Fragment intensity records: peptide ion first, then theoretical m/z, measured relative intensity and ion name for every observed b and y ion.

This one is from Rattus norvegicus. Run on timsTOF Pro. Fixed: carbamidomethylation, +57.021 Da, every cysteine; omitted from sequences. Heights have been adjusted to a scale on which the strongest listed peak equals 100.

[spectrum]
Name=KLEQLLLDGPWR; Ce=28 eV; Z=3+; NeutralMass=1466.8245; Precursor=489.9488
Peak m/z	Rel. Int. (%)	Ion
372.195	23	y6^2
458.251	69	y3
499.287	100	b4
515.273	46	y4
612.372	64	b5
630.299	69	y5
725.456	63	b6
743.383	64	y6
838.540	39	b7
856.468	31	y7
953.567	56	b8

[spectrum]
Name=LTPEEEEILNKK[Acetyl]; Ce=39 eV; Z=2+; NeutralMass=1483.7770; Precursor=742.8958
Peak m/z	Rel. Int. (%)	Ion
215.139	11	b2
317.218	38	y2
431.261	80	y3
441.234	43	b4
544.345	82	y4
657.429	59	y5
699.320	48	b6
786.472	100	y6
828.362	44	b7
915.515	37	y7
941.446	38	b8
1044.557	53	y8
1054.530	53	b9
1173.600	69	y9
1270.652	37	y10
1371.700	36	y11

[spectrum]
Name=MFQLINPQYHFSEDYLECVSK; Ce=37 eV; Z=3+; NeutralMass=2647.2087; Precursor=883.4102
Peak m/z	Rel. Int. (%)	Ion
279.116	60	b2
407.175	46	b3
449.721	100	y7^2
493.244	44	y4
520.259	42	b4
622.286	43	y5
633.343	33	b5
735.371	67	y6
747.386	15	b6
757.335	57	y12^2
902.896	61	y14^2
951.422	60	y15^2
957.430	66	b15^2
1008.444	80	y16^2
1013.461	32	y8
1064.986	49	y17^2
1078.493	41	b17^2
1121.528	90	y18^2
1135.560	35	b9
1142.503	27	y9
1185.557	68	y19^2
1259.091	42	y20^2

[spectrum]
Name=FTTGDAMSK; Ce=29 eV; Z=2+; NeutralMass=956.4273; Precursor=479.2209
Peak m/z	Rel. Int. (%)	Ion
234.145	18	y2
249.123	8	b2
365.185	13	y3
436.222	22	y4
551.249	13	y5
593.257	2	b6
608.271	49	y6
709.319	100	y7
810.366	45	y8
811.329	1	b8

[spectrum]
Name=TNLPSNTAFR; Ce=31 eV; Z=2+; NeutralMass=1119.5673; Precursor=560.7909
Peak m/z	Rel. Int. (%)	Ion
216.098	10	b2
322.187	4	y2
329.182	11	b3
393.224	4	y3
426.235	5	b4
494.272	6	y4
513.267	6	b5
608.315	11	y5
695.347	12	y6
792.400	100	y7
905.484	11	y8
946.463	2	b9
1019.527	5	y9

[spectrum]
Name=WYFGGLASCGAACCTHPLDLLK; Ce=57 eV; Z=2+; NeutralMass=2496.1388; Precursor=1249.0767
Peak m/z	Rel. Int. (%)	Ion
350.150	50	b2
373.281	68	y3
488.308	100	y4
497.218	73	b3
698.445	62	y6
724.345	39	b6
795.382	19	b7
835.504	40	y7
1042.445	9	b9
1096.582	8	y9
1170.504	44	b11
1256.613	45	y10
1327.650	24	y11

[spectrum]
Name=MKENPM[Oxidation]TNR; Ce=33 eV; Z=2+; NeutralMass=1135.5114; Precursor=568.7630
Peak m/z	Rel. Int. (%)	Ion
389.185	44	b3
390.210	60	y3
503.228	100	b4
537.245	20	y4
634.298	85	y5
748.341	69	y6
877.383	94	y7
962.407	19	b8
1005.478	31	y8

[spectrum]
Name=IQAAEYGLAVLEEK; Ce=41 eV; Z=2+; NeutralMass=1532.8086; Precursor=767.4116
Peak m/z	Rel. Int. (%)	Ion
242.150	100	b2
313.187	64	b3
384.224	63	b4
513.267	67	b5
518.282	51	y4
617.350	60	y5
676.330	60	b6
688.388	23	y6
801.472	40	y7
846.436	42	b8
858.493	66	y8
1021.556	60	y9
1150.599	82	y10
1221.636	37	y11
1292.673	19	y12
1420.732	71	y13

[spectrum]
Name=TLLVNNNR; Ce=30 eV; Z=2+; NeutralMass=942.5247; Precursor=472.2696
Peak m/z	Rel. Int. (%)	Ion
215.139	24	b2
328.223	23	b3
403.205	25	y3
517.248	81	y4
616.316	91	y5
729.400	100	y6
842.484	19	y7